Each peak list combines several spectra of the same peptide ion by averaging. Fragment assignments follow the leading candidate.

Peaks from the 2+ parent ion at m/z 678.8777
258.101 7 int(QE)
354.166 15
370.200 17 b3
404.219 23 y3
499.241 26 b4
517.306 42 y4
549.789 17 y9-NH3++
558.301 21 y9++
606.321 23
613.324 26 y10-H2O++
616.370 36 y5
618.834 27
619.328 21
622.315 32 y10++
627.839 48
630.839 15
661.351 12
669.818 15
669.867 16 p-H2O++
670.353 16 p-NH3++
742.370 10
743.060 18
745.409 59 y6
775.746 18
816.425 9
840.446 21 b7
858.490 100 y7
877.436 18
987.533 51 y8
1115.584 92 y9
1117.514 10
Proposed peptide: LQQELEVITQR
Est. probability: 99%
Runners-up: none close
PTMs: none
Explained intensity: 70%
Cleavages seen: 8 of 10

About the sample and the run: The sample is from Zea mays. Method used for fragmentation: CID.